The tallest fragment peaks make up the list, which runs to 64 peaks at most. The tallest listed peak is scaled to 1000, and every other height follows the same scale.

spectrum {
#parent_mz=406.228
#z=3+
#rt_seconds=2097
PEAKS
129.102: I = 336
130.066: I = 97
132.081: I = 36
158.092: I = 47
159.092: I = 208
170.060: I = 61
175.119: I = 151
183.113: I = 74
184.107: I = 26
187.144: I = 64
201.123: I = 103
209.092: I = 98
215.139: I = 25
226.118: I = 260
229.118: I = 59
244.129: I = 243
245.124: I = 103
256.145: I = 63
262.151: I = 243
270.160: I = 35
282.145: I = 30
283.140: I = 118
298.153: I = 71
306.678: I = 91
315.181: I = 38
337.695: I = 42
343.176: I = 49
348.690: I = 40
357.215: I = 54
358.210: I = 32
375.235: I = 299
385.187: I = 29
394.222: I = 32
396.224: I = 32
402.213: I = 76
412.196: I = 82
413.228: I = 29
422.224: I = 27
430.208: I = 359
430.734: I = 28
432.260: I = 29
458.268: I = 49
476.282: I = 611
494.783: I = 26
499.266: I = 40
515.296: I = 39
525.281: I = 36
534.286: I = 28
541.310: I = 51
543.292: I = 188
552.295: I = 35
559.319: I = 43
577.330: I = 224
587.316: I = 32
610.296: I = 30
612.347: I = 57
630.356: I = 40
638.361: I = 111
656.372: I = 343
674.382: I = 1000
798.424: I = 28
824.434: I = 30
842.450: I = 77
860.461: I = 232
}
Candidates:
#1 LDKWPTTLSR (very high, 99%)
Taxon: Homo sapiens
Neutral mass: 1215.662 Da
Peak assignments:
* 158.092 = y1-NH3
* 159.092 = Imm-W
* 175.119 = y1
* 187.144 = internal-TL-CO
* 201.123 = a2
* 215.139 = internal-TL
* 229.118 = b2
* 244.129 = internal-DK
* 245.124 = y2-NH3
* 262.151 = y2
* 315.181 = internal-KW
* 337.695 = y6 2+
* 357.215 = b3
* 358.210 = y3-NH3
* 375.235 = y3
* 385.187 = internal-WPT
* 422.224 = y7-NH3 2+
* 430.208 = internal-DKW
* 430.734 = y7 2+
* 458.268 = y4-H2O
* 476.282 = y4
* 494.783 = y8 2+
* 515.296 = a4
* 525.281 = b4-H2O
* 543.292 = b4
* 552.295 = y9 2+
* 559.319 = y5-H2O
* 577.330 = y5
* 656.372 = y6-H2O
* 674.382 = y6
* 824.434 = b7-H2O
* 860.461 = y7

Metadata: The sample analysed here came from Homo sapiens. Peptide fragmentation: HCD.